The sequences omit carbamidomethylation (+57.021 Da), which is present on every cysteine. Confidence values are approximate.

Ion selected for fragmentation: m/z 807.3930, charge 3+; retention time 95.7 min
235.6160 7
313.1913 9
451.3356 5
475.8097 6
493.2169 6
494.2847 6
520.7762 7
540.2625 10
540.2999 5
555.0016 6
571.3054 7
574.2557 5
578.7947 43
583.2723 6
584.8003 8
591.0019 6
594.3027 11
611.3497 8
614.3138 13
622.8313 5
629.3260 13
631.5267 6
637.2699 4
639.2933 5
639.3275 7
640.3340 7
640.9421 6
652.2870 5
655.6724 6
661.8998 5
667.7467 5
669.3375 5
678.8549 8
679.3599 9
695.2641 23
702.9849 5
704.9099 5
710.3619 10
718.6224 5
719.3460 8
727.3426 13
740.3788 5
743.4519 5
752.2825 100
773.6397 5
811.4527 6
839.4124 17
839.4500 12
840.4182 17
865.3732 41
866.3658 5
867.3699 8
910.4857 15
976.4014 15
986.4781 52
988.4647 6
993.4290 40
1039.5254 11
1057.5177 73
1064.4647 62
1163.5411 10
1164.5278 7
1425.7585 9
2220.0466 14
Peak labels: y(6) at 695.2641 | y(7) +G at 752.2825 | y(8) +L at 865.3732 | y(9) +Q at 993.4290 | y(10) +A at 1064.4647 | y(11) +V at 1163.5411 | y(21) at 2220.0466 | b(5) at 540.2999 | b(6) +E at 669.3375 | b(7) +A at 740.3788 | b(8) +V at 839.4500 | b(9) +A at 910.4857 | b(10) +E at 1039.5254 | y(9)-NH3 at 976.4014 | y(19)-H2O 2+ at 988.4647 | a(8) at 811.4527 | internal-PEIEA at 540.2625
Leading candidate: VTPEIEAVAEFAVAQLGDCTGDK (0.99)
Mods: only the fixed ones
Chemical formula: C104H166N26O38S
Calculated mass: 2419.1577 Da
Precursor error: -0.2 ppm
Matched intensity: 44%
Backbone bonds with an ion: 13 of 22
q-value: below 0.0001
Neutral mass: 2419.157 Da
Order taken from the database: V1-T2, P3-I5, F11-A12, D18-K23

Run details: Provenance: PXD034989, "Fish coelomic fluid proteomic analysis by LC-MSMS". The enzyme used for digestion was trypsin. Source instrument: timsTOF Pro.